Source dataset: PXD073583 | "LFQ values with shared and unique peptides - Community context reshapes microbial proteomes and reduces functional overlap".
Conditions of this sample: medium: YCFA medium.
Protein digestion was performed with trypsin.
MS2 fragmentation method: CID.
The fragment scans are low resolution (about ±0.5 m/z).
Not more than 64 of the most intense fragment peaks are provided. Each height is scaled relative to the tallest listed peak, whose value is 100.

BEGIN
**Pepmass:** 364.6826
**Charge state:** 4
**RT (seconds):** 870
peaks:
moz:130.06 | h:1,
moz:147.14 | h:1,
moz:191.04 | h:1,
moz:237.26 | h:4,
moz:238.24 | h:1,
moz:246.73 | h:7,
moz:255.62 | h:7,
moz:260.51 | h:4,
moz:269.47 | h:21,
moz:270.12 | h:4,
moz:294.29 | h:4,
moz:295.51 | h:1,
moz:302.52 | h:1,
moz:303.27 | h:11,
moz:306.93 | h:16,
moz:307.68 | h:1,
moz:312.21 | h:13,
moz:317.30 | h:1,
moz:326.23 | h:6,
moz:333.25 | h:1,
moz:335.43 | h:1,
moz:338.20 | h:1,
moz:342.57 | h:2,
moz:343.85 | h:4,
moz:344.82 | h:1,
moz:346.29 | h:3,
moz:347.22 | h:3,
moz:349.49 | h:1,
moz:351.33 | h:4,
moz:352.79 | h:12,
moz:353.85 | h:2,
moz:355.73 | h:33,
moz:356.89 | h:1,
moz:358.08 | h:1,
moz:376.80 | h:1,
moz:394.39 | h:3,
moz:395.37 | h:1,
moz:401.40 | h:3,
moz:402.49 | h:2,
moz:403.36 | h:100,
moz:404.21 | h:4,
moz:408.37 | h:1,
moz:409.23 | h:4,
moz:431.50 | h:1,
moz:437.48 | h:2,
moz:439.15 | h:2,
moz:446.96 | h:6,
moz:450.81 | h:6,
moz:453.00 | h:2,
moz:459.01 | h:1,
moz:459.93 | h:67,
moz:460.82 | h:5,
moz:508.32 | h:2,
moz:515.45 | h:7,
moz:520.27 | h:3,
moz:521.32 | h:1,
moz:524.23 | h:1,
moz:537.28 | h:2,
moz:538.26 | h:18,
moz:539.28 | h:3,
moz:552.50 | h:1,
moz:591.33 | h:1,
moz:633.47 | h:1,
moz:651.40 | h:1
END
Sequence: VHN[Deamidated]GEITNEKGEK (very likely)
Calculated mass: 1454.7001 Da
Intensity explained: 59%
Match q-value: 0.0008
Organism: Butyrivibrio fibrisolvens
Observed mass: 1454.701 Da
Matched peaks:
y6++: 352.79
y7++: 403.36
y8++: 459.93
y8+++: 306.93
b2: 237.26
b4: 409.23
b5: 538.26
b6++: 326.23
b5-H2O: 520.27
y7+++ or b5++: 269.47
b5-H2O M+1: 521.32
b5 M+1: 539.28